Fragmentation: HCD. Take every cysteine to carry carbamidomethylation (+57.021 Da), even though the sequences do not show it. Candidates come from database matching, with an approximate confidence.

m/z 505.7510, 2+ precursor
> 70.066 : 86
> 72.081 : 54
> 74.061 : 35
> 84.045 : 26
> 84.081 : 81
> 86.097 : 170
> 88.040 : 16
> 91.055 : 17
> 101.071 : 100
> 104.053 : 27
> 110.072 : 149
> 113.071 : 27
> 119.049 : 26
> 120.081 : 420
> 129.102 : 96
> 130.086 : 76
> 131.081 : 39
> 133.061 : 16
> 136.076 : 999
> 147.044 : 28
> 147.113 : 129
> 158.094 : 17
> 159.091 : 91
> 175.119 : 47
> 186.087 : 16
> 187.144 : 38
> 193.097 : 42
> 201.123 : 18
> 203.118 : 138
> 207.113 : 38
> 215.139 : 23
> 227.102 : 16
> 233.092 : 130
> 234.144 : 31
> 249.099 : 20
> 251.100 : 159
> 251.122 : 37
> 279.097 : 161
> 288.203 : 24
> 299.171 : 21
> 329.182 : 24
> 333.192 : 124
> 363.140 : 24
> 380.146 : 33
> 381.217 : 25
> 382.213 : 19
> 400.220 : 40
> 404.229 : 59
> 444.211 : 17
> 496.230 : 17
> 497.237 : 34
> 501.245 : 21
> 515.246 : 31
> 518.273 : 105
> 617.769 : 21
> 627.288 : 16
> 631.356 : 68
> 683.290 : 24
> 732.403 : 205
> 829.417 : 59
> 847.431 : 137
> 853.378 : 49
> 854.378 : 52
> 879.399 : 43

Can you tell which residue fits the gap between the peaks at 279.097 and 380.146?
That is a gap of 101.049, so it matches threonine (T) (residue mass 101.048).

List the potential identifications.
YDTLNAWK, 99%

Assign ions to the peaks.
  136.08 immonium Y
  732.40 y6
  86.10 immonium L/I
  279.10 b2
  251.10 a2
  847.43 y7
  147.11 y1
  333.19 y2
  518.27 y4
  129.10 y1-H2O
  159.09 immonium W
  84.08 immonium K-NH3
  130.09 y1-NH3
  631.36 y5
  404.23 y3
  829.42 y7-H2O
  400.22 int(TLNA)
  187.14 int(TL-CO)
  74.06 immonium T
  497.24 parent-NH3^2
  380.15 b3
  329.18 int(TLN)
  215.14 int(TL)
  299.17 int(LNA)
  501.25 y4-NH3
  444.21 int(DTLN)
  186.09 int(NA)
  88.04 immonium D